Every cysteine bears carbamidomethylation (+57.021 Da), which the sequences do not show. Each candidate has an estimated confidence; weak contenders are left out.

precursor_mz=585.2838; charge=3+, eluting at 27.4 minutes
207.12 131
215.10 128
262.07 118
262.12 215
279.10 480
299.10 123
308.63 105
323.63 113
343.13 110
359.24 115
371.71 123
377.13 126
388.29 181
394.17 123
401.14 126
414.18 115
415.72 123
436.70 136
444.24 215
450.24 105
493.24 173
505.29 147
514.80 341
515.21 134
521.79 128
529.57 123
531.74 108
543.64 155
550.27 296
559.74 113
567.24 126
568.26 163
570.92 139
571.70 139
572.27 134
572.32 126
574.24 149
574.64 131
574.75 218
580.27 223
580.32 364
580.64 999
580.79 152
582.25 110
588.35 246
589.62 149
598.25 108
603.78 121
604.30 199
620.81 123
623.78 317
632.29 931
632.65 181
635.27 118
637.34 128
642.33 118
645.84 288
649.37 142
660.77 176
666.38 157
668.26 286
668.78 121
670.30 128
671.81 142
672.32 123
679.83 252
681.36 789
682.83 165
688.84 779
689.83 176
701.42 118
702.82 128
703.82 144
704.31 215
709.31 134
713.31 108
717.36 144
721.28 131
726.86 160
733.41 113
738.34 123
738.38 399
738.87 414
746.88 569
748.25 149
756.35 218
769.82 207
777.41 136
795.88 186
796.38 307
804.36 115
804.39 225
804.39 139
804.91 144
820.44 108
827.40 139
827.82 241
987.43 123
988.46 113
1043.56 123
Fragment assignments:
| m/z | ion |
|---|---|
| 388.29 | y3 +LKK |
| 777.41 | y6 +EME |
| 568.26 | y9^2 +DDQ |
| 603.78 | y10^2 +A |
| 632.29 | y11^2 +G |
| 688.84 | y12^2 +L |
| 738.38 | y13^2 +V |
| 795.88 | y14^2 +D |
| 279.10 | b2 +YD |
| 804.36 | b14^2 |
| 623.78 | y11-NH3^2 |
| 679.83 | y12-H2O^2 |
| 738.87 | y13^2 13C |
| 796.38 | y14^2 13C |
Suggested sequence: YDVLGADDQEMELKK (very strong)
PTMs: none; Molecular formula: C75H120N18O28S; Calculated mass: 1752.8240 Da; Mass error: +3.2 ppm; Explained intensity: 24%; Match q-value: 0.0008; Observed mass: 1752.830 Da; Order not fixed by the main ion series: D7-Q9, E10-E12, L13-K14

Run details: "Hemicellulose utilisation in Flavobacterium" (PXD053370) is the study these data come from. Species: Flavobacterium sp. F52. The sample: strain: DSM2064 (UW101); material: whole cells; medium: minimal A medium with xyloglucan. Peptides were generated by digestion with trypsin. MS used: Orbitrap Fusion.